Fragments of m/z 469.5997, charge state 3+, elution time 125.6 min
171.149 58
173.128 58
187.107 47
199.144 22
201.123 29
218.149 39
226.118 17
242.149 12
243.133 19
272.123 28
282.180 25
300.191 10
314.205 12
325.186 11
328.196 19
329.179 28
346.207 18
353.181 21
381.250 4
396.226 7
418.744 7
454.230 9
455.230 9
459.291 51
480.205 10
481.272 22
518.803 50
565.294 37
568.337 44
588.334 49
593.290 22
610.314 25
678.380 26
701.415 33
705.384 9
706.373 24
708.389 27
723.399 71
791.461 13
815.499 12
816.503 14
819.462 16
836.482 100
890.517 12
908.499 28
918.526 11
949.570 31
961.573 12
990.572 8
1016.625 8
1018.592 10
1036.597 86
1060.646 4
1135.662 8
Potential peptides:
1) GDVVSILLELQAK + a sodium ion in place of a proton (+21.982 Da) (site open)	probable, 90%
Peak assignments:
internal VV-CO	171.15
internal VS	187.11
internal VV	199.14
y2-NH3	201.12
y2	218.15
internal LQ	242.15
b3	272.12
internal VSI-H2O	282.18
internal VSI	300.19
internal SIL	314.21
y3-H2O	328.20
y3-NH3	329.18
y3	346.21
b4-H2O	353.18
y7++	418.74
y4	459.29
y9++	518.80
y10++	568.34
y5-NH3	593.29
y5	610.31
y6-H2O	705.38
y6-NH3	706.37
y6	723.40
y7-NH3	819.46
y7	836.48
y8	949.57
y9-H2O	1018.59
y9	1036.60
y10	1135.66

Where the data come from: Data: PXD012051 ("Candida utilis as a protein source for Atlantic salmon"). The sample was prepared from Salmo salar. Sample conditions: material: blood plasma. Proteins were digested with trypsin. Spectra from Q Exactive.